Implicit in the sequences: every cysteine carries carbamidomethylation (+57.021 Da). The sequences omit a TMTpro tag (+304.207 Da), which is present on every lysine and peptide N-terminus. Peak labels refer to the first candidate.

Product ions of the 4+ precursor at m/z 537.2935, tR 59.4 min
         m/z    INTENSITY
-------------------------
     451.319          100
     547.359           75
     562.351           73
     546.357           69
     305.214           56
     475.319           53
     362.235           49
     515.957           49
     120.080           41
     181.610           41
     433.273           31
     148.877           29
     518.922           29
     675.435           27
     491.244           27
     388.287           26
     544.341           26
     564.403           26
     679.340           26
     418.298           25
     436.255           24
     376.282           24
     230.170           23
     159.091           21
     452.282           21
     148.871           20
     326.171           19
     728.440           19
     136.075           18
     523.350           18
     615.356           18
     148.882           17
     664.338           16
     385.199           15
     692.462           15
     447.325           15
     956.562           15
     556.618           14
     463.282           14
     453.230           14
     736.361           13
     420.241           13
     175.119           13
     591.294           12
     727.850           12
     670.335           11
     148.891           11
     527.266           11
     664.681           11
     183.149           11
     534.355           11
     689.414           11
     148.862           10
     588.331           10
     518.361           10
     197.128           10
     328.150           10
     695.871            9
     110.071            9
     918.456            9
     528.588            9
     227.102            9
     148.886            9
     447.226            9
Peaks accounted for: 451.319 -> y1 | 564.403 -> y2 | 692.462 -> y3 | 679.340 -> y8^2 | 736.361 -> y9^2 | 362.235 -> b1 | 475.319 -> b2 | 562.351 -> b3 | 675.435 -> b4 | 670.335 -> y8-H2O^2 | 727.850 -> y9-NH3^2 | 544.341 -> b3-H2O | 447.325 -> a2 | 534.355 -> a3 | 159.091 -> imm. W | 305.214 -> cleaved tag
Ranked matches:
#1 GISLNPEQWSQLK + a calcium ion in place of two protons (+37.947 Da) (site open) | probable
Taxon: Homo sapiens
Measured neutral mass: 2145.145 Da

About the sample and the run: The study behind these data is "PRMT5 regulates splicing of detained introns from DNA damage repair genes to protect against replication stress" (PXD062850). The sample is from Homo sapiens. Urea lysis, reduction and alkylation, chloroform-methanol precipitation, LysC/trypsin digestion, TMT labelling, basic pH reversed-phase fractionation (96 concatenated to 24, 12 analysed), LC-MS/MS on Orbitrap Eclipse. Sample details: material: Merkel cell carcinoma cells. Protease for the digest: trypsin. MS instrument: Orbitrap Eclipse | fragmentation: HCD.